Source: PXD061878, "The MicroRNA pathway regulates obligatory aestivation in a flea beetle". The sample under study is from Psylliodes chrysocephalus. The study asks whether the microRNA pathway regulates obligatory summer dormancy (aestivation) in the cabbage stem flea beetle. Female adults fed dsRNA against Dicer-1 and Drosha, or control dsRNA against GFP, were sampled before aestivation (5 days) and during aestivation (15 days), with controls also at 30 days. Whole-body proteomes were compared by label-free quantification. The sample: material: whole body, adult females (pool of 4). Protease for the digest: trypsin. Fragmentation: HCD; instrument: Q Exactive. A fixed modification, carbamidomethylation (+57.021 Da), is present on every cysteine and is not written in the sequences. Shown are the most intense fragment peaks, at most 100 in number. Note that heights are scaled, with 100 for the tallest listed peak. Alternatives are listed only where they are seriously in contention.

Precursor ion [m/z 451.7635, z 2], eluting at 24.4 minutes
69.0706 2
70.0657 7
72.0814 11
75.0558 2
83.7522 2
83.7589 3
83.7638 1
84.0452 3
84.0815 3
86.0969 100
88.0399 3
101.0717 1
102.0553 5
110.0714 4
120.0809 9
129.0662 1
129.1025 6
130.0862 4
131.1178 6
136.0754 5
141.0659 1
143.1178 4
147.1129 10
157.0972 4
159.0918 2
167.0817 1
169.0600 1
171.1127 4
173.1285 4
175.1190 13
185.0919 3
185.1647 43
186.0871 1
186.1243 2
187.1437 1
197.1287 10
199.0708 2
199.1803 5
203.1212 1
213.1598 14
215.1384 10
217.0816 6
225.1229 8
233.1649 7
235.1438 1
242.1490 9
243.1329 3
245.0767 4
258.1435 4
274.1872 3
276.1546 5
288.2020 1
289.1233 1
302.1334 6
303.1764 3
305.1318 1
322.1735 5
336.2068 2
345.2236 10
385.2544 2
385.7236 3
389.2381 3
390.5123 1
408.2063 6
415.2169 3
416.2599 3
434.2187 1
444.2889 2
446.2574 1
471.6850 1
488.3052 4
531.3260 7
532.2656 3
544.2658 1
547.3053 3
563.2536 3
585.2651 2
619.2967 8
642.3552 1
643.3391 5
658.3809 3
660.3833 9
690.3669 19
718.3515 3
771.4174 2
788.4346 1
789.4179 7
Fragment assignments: {"imm(L/I)": 86.0969, "a2": 185.1647, "y6": 690.3669, "b2": 213.1598, "imm(V)": 72.0814, "LE-CO internal": 215.1384, "y1": 147.1129, "LE-H2O internal": 225.1229, "y1-H2O": 129.1025, "VSD internal": 302.1334, "imm(E)": 102.0553, "y2": 276.1546, "y1-NH3": 130.0862, "y2-H2O": 258.1435, "y4": 488.3052, "imm(K-NH3)": 84.0815, "y3": 389.2381, "imm(E-H2O)": 84.0452, "LE internal": 243.1329, "imm(D)": 88.0399, "b4": 415.2169, "y7-H2O": 771.4174}
Best hit: IVSDVLEK [95%]
Formula: C40H71N9O14 | Monoisotopic mass: 901.5120 Da | Error: +0.4 ppm | Cleavages seen: 5 of 7 | Protein: aldehyde dehydrogenase (NAD(+)) (PSYICH_LOCUS6667, A0A9P0CUI6) | Taxon: Psylliodes chrysocephalus | Observed mass: 901.512 Da | Order not fixed by the main ion series: I1-V2, S3-D4